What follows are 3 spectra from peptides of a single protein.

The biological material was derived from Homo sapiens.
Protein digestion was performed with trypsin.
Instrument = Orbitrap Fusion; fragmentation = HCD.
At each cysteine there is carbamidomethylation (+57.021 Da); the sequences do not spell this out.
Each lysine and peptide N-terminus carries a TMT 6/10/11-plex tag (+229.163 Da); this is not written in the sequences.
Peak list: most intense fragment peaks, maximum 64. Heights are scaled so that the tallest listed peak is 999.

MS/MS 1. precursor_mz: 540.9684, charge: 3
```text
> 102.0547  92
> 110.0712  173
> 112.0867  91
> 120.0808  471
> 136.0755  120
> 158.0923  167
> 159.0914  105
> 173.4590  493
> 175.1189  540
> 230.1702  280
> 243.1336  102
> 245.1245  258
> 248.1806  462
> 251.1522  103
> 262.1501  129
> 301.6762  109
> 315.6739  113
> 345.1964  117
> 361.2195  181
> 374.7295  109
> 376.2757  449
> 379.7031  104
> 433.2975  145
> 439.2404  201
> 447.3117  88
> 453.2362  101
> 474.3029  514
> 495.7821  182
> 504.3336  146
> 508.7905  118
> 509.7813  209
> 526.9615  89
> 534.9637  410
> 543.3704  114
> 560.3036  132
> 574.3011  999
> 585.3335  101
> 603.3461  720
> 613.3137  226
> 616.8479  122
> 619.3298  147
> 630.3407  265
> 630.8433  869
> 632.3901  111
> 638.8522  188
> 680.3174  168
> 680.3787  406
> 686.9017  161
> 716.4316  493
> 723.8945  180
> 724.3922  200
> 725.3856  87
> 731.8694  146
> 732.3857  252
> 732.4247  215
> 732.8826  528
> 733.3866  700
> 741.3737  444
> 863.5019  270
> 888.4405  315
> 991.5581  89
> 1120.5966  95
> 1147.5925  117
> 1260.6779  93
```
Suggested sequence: DREQFLELVSR
Posterior probability: 0.99
Assigned peaks:
y1	175.12
y2	262.15
y3	361.22
y4	474.30
y5	603.35
y6	716.43
y7	863.50
y8	991.56
y9	1120.60
y10^2	638.85
b1	345.20
b2^2	251.15
b3	630.34
b3^2	315.67
b4^2	379.70
b5^2	453.24
b6^2	509.78
b7	1147.59
b7^2	574.30
b8	1260.68
b8^2	630.84
b9^2	680.38
b10^2	723.89
y1-NH3	158.09
y2-NH3	245.12
y5-H2O	585.33
b3-NH3	613.31
b4-NH3	741.37
b5-NH3	888.44
precursor-H2O^3	534.96
LE internal	243.13
imm(E)	102.05
imm(R-NH3)	112.09
imm(F)	120.08
cleaved tag	230.17
b10^2 iso1	724.39

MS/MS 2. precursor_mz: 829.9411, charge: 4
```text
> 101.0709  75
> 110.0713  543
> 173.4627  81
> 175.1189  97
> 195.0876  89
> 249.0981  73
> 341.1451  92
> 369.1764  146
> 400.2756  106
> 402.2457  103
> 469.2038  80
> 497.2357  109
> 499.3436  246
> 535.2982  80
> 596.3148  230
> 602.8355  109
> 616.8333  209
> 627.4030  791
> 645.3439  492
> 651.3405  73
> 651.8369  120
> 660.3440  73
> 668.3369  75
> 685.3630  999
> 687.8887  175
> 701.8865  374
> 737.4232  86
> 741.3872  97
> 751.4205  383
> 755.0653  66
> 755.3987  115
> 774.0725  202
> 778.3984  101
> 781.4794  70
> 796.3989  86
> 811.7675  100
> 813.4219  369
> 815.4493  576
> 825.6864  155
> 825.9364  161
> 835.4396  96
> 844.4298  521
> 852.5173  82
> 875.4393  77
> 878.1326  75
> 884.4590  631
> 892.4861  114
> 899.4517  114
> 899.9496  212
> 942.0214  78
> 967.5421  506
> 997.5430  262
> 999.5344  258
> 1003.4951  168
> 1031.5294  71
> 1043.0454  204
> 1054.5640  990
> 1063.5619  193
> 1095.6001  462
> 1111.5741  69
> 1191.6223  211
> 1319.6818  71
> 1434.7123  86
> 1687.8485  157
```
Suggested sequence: GLVQPGADQHGLVQPGVDQHGLAQPGEVQR
Posterior probability: 0.99
Assigned peaks:
y1	175.12
y3	402.25
y6	685.36
y7	813.42
y8	884.46
y9	997.54
y10	1054.56
y11	1191.62
y11^2	596.31
y12	1319.68
y12^2	660.34
y13	1434.71
y16	1687.85
y16^2	844.43
y20^2	1043.05
y21^2	1111.57
y21^3	741.39
b2	400.28
b3	499.34
b4	627.40
b6	781.48
b7	852.52
b8	967.54
b9	1095.60
b10^2	616.83
b11^2	645.34
b12^2	701.89
b13^2	751.42
b14^2	815.45
b16^2	892.49
b17^2	942.02
b18^2	999.53
b19^2	1063.56
b20^3	755.07
b21^3	774.07
b22^3	811.77
b23^3	835.44
b24^3	878.13
y6-NH3	668.34
y7-NH3	796.40
y12-H2O^2	651.34
y12-NH3^2	651.84
y17-H2O^2	899.45
y17-NH3^2	899.95
precursor-NH3^4	825.69
HG internal	195.09
PGAD internal	341.15
PGVD internal	369.18
PGADQ internal	469.20
PGVDQ internal	497.24
imm(Q)	101.07
imm(H)	110.07
b20^3 iso1	755.40
precursor-NH3^4 iso1	825.94

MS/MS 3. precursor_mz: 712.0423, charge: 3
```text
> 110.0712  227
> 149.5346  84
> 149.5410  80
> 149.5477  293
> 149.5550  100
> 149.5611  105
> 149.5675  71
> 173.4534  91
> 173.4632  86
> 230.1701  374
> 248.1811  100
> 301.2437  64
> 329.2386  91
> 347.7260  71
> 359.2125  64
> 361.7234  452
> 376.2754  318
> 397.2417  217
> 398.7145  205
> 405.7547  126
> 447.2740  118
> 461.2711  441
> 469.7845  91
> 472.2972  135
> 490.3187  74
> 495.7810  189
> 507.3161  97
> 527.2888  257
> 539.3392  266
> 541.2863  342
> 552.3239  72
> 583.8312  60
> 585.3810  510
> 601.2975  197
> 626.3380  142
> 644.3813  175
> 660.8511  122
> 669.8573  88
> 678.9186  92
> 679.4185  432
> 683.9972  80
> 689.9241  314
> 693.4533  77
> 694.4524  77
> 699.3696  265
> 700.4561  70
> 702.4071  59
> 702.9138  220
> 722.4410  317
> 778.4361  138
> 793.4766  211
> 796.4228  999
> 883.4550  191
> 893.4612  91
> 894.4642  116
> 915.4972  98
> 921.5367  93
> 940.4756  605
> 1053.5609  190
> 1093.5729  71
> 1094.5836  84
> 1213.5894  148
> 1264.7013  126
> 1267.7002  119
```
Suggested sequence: ELLHAQCLGSPCYK
Posterior probability: 0.99
Assigned peaks:
y1	376.28
y2	539.34
y3	699.37
y4	796.42
y4^2	398.71
y5	883.46
y6	940.48
y7	1053.56
y7^2	527.29
y8	1213.59
b1	359.21
b2	472.30
b3	585.38
b4	722.44
b4^2	361.72
b5	793.48
b5^2	397.24
b6	921.54
b6^2	461.27
b7^2	541.29
b9^2	626.34
b10^2	669.86
b10-H2O^2	660.85
imm(H)	110.07
cleaved tag	230.17

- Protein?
  Glutamine-rich protein 2 (QRICH2, Q9H0J4).